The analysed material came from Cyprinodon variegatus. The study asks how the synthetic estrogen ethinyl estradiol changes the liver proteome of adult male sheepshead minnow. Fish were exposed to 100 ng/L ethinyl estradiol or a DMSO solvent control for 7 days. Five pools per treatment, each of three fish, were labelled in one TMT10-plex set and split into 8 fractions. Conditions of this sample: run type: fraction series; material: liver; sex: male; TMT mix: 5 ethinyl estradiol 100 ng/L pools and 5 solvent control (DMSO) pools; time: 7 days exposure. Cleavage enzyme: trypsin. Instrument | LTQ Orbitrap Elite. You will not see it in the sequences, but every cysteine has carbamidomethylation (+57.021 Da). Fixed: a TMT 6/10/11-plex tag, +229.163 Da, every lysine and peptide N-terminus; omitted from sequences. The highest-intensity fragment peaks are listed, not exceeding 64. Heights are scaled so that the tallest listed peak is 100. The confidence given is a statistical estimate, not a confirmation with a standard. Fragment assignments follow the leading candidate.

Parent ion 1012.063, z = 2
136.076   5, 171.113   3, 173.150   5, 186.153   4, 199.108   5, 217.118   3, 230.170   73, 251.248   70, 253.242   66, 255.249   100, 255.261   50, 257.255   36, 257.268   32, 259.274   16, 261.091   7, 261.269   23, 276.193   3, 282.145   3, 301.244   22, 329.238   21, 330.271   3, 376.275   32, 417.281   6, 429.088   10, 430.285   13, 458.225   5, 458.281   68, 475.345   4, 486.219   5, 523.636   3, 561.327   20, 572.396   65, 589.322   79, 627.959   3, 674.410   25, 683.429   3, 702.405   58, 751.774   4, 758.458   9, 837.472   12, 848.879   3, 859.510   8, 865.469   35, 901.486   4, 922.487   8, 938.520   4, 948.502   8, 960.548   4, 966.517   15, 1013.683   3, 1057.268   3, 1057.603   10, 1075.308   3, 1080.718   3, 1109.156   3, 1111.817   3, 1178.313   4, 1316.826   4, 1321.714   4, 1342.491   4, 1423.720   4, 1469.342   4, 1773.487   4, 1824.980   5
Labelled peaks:
- 376.275: y1 +K
- 475.345: y2 +V
- 572.396: y3 +P
- 758.458: y5 +GE
- 859.510: y6 +T
- 960.548: y7 +T
- 1057.603: y8 +P
- 1321.714: y10 +YT
- 329.238: b1 +V
- 458.281: b2 +E
- 589.322: b3 +M
- 702.405: b4 +I
- 865.469: b5 +Y
- 966.517: b6 +T
- 683.429: y4-H2O
- 948.502: b6-H2O
- 301.244: a1
- 430.285: a2
- 561.327: a3
- 674.410: a4
- 837.472: a5
- 938.520: a6
- 171.113: int TP-CO
- 199.108: int TP
- 261.091: int EM
- 486.219: int PTTGE
- 136.076: imm(Y)
- 230.170: cleaved tag
Putative peptide: VEMIYTPTTGEPVK, firm
Molecular formula: C86[13C]8H153N17[15N]2O27S; Theoretical neutral mass: 2022.1113 Da; Matched intensity: 55%; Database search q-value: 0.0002; From protein: Isocitrate dehydrogenase [NADP] (A0A3Q2C9H4); Position in protein: 152-165; Measured neutral mass: 2022.111 Da